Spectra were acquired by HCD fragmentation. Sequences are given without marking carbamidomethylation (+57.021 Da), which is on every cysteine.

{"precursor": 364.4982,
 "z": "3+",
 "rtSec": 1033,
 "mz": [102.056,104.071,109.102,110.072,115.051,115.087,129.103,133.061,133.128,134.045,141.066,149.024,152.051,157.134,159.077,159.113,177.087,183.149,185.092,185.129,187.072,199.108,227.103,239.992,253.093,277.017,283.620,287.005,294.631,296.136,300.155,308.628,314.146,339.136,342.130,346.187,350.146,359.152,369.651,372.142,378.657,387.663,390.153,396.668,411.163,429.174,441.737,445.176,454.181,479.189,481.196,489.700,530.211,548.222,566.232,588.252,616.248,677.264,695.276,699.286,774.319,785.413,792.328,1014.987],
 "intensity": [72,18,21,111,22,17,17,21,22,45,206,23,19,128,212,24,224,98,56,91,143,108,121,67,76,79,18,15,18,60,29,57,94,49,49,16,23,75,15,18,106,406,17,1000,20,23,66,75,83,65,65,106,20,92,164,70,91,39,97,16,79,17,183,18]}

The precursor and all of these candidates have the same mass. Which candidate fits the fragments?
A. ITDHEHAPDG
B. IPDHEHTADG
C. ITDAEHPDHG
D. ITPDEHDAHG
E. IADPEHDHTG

The answer is E. Matched fragment ions of the b and y series: 2 for A, 1 for B, 1 for C, 1 for D and 12 for E.

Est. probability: 0.99
Annotation: {"102.056": "immonium E", "110.072": "immonium H", "157.134": "a2", "159.077": "y2-H2O", "177.087": "y2", "185.129": "b2", "187.072": "internal-AD", "199.108": "internal-PE-CO", "227.103": "internal-PE", "253.093": "internal-HD", "283.620": "y5^2", "296.136": "y3-H2O", "300.155": "b3", "314.146": "y3", "339.136": "y6-H2O^2", "342.130": "internal-DPE", "387.663": "y7-H2O^2", "390.153": "internal-HDH", "396.668": "y7^2", "411.163": "y4-H2O", "429.174": "y4", "445.176": "y8-H2O^2", "454.181": "y8^2", "479.189": "internal-DPEH", "489.700": "y9^2", "548.222": "y5-H2O", "566.232": "y5", "616.248": "internal-PEHDH", "677.264": "y6-H2O", "695.276": "y6", "774.319": "y7-H2O", "792.328": "y7"}